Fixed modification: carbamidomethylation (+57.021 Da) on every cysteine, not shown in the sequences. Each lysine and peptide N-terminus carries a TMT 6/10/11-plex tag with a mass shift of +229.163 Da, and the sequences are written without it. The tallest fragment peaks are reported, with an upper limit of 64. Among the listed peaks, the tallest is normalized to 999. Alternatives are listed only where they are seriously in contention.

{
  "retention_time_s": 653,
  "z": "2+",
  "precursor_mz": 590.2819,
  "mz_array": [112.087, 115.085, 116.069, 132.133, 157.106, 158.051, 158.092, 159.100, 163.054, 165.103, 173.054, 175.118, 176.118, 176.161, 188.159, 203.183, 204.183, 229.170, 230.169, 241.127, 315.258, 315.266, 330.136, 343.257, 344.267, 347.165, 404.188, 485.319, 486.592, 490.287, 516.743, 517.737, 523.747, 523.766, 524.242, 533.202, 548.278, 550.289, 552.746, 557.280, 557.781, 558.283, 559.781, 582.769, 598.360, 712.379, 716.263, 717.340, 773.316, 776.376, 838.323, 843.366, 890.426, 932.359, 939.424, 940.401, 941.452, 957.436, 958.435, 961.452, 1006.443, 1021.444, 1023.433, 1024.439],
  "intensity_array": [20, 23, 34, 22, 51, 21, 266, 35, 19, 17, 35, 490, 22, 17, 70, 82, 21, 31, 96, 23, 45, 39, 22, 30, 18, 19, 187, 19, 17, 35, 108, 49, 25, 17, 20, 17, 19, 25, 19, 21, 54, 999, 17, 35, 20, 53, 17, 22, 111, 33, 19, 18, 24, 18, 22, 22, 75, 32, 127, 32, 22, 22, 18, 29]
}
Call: LM[Oxidation]GNDGGDR
How sure: 0.99
Precursor mass error: -5.1 ppm
Matched intensity: 64%
Bonds covered: 6 of 8
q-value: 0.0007
Measured neutral mass: 1178.549 Da
Stretches of unproven order: G3-D5
Peak identities: 112.087 immonium R-NH3; 157.106 y1-H2O; 158.092 y1-NH3; 175.118 y1; 230.169 intact tag; 315.258 a1; 330.136 y3-NH3; 343.257 b1; 347.165 y3; 404.188 y4; 490.287 b2; 558.283 prec-CH4SO^2+; 712.379 b5-CH4SO; 773.316 y8-CH4SO; 776.376 b5; 890.426 b7; 941.452 b8-CH4SO

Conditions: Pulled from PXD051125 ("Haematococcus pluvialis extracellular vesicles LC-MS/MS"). Recorded for this sample: organism: Haematococcus pluvialis; material: extracellular vesicles from culture medium; treatment: high light (350 µmol/m2/s) and sodium acetate (45 mM) stress; extract: exosome protein extraction kit, tryptic peptides; method: TMT labelling, HPLC fractionation, LC-MS/MS. Proteins were subjected to digestion with trypsin.